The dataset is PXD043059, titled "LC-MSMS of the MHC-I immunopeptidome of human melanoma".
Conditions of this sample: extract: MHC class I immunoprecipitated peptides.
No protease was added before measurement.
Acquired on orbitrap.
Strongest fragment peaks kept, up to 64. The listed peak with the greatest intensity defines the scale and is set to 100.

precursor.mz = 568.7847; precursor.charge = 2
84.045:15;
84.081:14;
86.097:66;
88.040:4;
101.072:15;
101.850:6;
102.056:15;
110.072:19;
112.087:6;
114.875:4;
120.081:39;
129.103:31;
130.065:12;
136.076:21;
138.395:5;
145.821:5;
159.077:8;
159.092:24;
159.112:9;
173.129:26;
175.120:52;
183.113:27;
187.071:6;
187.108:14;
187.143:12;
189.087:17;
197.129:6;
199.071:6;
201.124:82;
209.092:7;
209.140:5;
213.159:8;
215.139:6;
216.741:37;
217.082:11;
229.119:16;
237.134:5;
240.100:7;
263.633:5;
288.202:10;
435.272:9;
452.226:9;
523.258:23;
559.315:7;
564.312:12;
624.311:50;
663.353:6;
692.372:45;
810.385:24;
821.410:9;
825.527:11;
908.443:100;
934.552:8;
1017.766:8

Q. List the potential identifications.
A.
1. EVSEQEFLR (confidence 0.99)

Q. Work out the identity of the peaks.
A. y1 = 175.120 | y2 = 288.202 | y3 = 435.272 | y4 = 564.312 | y5 = 692.372 | y6 = 821.410 | y7 = 908.443 | b2 = 229.119 | a1 = 102.056 | a2 = 201.124 | int(VS-CO) = 159.112 | int(VS) = 187.108 | int(SE-CO) = 189.087 | int(SE-H2O) = 199.071 | int(SE) = 217.082 | Imm-E-H2O = 84.045 | Imm-L/I = 86.097 | Imm-Q = 101.072 | Imm-R-NH3 = 112.087 | Imm-F = 120.081